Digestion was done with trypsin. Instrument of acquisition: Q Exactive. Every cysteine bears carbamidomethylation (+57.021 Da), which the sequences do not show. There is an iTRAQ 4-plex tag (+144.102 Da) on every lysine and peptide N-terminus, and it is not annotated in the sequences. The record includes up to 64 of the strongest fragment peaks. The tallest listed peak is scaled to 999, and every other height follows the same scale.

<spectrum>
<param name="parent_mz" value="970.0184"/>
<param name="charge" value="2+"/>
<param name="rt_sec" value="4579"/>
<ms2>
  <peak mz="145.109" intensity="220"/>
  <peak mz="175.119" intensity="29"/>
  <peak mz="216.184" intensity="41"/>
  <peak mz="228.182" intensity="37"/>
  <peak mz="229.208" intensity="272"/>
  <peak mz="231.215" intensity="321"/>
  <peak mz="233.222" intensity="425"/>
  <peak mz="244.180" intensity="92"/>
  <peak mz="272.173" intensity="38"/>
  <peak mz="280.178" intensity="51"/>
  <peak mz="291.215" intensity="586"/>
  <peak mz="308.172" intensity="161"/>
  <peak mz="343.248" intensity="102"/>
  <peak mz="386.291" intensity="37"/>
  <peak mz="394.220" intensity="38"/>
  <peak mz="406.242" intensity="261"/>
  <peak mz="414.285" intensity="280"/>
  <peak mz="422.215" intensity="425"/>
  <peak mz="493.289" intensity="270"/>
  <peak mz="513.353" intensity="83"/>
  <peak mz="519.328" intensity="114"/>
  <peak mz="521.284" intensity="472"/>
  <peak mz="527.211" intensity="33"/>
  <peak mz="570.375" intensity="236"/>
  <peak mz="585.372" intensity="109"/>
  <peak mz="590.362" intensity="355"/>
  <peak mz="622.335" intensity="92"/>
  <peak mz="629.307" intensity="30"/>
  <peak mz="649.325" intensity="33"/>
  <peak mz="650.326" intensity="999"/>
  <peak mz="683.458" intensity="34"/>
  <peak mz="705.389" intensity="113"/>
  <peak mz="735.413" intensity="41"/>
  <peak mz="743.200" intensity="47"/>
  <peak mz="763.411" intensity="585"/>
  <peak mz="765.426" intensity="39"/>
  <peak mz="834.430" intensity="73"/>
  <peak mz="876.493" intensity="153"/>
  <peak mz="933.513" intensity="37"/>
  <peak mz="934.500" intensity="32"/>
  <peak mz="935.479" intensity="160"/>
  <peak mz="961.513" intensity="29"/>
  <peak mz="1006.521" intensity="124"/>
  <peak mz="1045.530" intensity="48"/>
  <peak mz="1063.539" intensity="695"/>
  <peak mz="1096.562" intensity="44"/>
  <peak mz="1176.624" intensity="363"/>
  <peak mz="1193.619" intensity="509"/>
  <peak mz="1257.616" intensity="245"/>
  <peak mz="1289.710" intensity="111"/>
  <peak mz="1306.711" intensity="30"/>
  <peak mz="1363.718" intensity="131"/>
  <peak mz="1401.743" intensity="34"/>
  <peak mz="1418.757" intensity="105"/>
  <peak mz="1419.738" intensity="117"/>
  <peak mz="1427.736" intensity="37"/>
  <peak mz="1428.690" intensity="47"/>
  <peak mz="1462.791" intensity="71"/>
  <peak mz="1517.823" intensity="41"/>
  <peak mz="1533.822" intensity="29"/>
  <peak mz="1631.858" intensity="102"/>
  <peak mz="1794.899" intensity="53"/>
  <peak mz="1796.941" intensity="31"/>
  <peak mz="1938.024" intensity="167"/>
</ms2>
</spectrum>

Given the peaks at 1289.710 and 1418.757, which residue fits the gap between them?
A gap of 129.047 fits glutamate (E), residue mass 129.043.

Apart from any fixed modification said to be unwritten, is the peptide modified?
Nope.

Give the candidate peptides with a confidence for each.
1. YNVELIGATEDAIDK [99%]

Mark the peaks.
145.109 intact tag, 280.178 a1, 291.215 y1, 308.172 b1, 394.220 a2, 406.242 y2, 422.215 b2, 493.289 a3, 519.328 y3, 521.284 b3, 590.362 y4, 622.335 a4, 650.326 b4, 705.389 y5, 735.413 a5, 763.411 b5, 834.430 y6, 876.493 b6, 933.513 b7, 935.479 y7, 1006.521 y8, 1045.530 y9-H2O, 1063.539 y9, 1176.624 y10, 1289.710 y11, 1418.757 y12, 1517.823 y13, 1631.858 y14